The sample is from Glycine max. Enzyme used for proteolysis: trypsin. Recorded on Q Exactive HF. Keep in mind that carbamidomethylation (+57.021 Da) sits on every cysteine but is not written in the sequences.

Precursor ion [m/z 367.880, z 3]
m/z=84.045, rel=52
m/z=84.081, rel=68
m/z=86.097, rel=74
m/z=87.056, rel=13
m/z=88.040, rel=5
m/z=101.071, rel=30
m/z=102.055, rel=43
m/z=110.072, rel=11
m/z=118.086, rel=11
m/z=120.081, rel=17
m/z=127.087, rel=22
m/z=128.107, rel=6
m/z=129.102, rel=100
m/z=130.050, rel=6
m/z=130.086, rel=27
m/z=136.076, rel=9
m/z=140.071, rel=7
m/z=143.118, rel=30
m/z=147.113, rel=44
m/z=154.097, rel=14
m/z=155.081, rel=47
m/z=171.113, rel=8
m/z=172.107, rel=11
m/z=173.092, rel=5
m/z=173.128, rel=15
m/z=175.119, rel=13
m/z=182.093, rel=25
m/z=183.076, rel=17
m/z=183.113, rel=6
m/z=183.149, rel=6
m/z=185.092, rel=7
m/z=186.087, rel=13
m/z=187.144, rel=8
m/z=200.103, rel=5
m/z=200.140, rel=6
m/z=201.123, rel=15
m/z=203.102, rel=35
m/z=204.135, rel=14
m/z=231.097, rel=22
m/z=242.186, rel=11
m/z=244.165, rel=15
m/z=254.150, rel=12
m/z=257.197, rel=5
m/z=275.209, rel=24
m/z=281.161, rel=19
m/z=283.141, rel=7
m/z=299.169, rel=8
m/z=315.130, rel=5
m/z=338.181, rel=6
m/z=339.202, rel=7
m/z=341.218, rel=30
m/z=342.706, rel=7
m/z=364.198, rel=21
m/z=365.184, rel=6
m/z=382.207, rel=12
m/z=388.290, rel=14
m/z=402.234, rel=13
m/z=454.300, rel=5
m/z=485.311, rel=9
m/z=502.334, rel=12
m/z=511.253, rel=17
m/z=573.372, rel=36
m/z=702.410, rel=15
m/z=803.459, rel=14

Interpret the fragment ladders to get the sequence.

Precursor (3+) at m/z 367.880: neutral mass 1100.618 Da.

y series, read from the C-terminus, beginning at water plus a proton (19.018):
y1 147.113: +128.095 = K
y2 275.209: +128.096 = K
y3 388.290: +113.081 = L/I
y4 502.334: +114.044 = N
y5 573.372: +71.038 = A
y6 702.410: +129.038 = E
y7 803.459: +101.049 = T
Whole peptide (MH+) minus the last y ion: 298.17 = a stretch that the mass alone does not identify

Starting from a proton (1.007), the b series reads from the N-terminus:
b2 200.103: +199.096 = maybe A + Q; order not shown
b3 299.169: +99.066 = V

Together the steps give <gap 199.096>VTEANLKK, with each open stretch written as its mass. Mass does not tell L from I, so L stands for either.

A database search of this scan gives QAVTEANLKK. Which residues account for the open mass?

Gap 199.096 -> QA (199.096)
The whole peptide comes to 1100.619 Da, against 1100.618 measured.

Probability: 99%
Peaks accounted for: 129.10 (y1-H2O) | 86.10 (Imm-L/I) | 84.08 (Imm-K-NH3) | 84.05 (Imm-E-H2O) | 147.11 (y1) | 102.06 (Imm-E) | 573.37 (y5) | 101.07 (a1) | 130.09 (y1-NH3) | 182.09 (b2-H2O) | 275.21 (y2) | 281.16 (b3-H2O) | 183.08 (b2-NH3) | 511.25 (b5-H2O) | 702.41 (y6) | 388.29 (y3) | 803.46 (y7) | 87.06 (Imm-N) | 402.23 (y7 2+) | 502.33 (y4) | 382.21 (b4-H2O) | 172.11 (a2) | 485.31 (y4-NH3) | 299.17 (b3) | 342.71 (y6-H2O 2+) | 315.13 (internal EAN) | 200.10 (b2) | 257.20 (y2-H2O)